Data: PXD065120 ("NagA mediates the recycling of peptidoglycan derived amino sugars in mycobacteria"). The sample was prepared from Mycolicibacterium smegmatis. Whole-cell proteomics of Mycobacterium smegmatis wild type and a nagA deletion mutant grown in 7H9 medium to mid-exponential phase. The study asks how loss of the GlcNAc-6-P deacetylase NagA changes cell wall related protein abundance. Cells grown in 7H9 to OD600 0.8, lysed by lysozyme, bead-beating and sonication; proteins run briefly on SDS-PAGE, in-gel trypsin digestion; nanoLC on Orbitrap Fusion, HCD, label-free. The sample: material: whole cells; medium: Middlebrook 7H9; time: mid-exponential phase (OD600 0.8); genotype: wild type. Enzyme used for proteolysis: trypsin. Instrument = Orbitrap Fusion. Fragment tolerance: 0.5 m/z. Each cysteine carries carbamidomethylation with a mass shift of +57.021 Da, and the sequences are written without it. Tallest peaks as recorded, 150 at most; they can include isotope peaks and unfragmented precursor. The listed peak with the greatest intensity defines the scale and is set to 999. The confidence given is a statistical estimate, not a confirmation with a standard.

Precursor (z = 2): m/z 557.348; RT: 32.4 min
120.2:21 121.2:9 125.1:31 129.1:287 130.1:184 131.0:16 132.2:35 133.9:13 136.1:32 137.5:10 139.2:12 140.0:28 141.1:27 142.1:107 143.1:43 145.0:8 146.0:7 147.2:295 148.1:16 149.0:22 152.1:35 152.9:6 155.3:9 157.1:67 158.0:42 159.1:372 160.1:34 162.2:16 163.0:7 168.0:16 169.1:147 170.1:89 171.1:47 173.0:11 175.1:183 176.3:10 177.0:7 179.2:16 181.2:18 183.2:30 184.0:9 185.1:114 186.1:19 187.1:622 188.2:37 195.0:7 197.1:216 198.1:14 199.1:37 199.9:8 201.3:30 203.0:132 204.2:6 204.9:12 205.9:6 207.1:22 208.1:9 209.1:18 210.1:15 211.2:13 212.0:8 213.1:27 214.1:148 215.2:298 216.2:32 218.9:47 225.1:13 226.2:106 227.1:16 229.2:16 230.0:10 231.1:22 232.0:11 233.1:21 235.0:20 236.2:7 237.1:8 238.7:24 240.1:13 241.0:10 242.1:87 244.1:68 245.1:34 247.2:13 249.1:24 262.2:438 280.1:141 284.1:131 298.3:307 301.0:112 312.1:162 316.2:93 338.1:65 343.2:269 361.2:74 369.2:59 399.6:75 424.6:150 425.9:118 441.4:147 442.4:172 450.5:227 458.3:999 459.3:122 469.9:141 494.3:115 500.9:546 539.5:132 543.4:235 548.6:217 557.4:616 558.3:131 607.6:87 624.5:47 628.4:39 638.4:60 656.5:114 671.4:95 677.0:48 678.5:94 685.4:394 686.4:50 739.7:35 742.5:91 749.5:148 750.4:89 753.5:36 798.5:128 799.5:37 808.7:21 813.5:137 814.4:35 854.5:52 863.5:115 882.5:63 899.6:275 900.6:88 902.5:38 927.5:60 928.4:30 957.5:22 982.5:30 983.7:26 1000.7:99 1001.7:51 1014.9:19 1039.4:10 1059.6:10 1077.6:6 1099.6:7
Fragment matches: 129.1 y1-H2O+, 147.2 y1+, 187.1 a2+, 197.1 b2-H2O+, 215.2 b2+, 244.1 y2-H2O+, 262.2 y2+, 298.3 b3-H2O+, 316.2 b3+, 343.2 y3-H2O+ or y6++, 361.2 y3+, 450.5 y8++, 458.3 y4+, 459.3 y4+ M+1, 500.9 y9++, 548.6 parent-H2O++, 628.4 a6+, 638.4 b6-H2O+, 656.5 b6+, 685.4 y6+, 686.4 y6+ M+1, 753.5 b7+, 798.5 y7+, 799.5 y7+ M+1, 882.5 y8-NH3+, 899.6 y8+, 900.6 y8+ M+1, 982.5 y9-H2O+, 1000.7 y9+, 1001.7 y9+ M+1
First choice: ITTIKVPVDK, near certain
Matched intensity: 48%
Protein: Polyribonucleotide nucleotidyltransferase (pnp, A0QVQ5)
Position in protein: 594-603
Organism: Mycolicibacterium smegmatis
Order taken from the database: K5-V6